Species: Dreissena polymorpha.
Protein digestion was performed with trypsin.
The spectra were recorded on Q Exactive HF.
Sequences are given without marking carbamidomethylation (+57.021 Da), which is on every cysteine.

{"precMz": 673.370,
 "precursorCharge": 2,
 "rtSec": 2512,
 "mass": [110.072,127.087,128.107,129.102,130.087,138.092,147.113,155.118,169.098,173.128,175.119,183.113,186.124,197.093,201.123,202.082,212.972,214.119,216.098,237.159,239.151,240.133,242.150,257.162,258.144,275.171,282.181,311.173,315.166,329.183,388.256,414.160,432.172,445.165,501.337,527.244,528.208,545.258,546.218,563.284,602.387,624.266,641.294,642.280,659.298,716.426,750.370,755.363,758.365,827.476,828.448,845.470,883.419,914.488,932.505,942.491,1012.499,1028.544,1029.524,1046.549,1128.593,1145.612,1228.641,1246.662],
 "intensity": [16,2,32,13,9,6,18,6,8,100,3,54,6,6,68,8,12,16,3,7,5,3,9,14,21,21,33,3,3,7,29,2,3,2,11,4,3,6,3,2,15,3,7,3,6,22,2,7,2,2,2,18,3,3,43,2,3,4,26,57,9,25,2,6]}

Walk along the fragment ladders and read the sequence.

Precursor m/z 673.370, charge 2+, neutral mass 1344.725 Da.

y ladder, starting at 19.018 for water plus a proton, read from the C-terminus:
y1 147.113: +128.095 = K
y2 275.171: +128.058 = Q
y3 388.256: +113.085 = L/I
y4 501.337: +113.081 = L/I
y5 602.387: +101.050 = T
y6 716.426: +114.039 = N
y7 845.470: +129.044 = E
y8 932.505: +87.035 = S
y9 1046.549: +114.044 = N
y10 1145.612: +99.063 = V
y11 1246.662: +101.050 = T
Spacing between the final y ion and MH+: 99.07 = V

The peptide that matches is VTVNSENTLLQK, with a calculated mass of 1344.725 Da. Telling L from I takes more than these masses.

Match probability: 0.99
Identified fragments: y1-H2O (129.102), y1-NH3 (130.087), y1 (147.113), a2 (173.128), b2-H2O (183.113), int VN-CO (186.124), b2 (201.123), int NS (202.082), int VN (214.119), int NT (216.098), int LQ (242.150), y2-H2O (257.162), y2-NH3 (258.144), y2 (275.171), b3-H2O (282.181), int NTL-H2O (311.173), int TVN (315.166), int NTL (329.183), y3 (388.256), int SENT (432.172), int NSEN (445.165), y4 (501.337), y5 (602.387), y6 (716.426), y7-NH3 (828.448), y7 (845.470), y8-H2O (914.488), y8 (932.505), y9-H2O (1028.544), y9-NH3 (1029.524), y9 (1046.549), y10-NH3 (1128.593), y10 (1145.612), y11-H2O (1228.641), y11 (1246.662)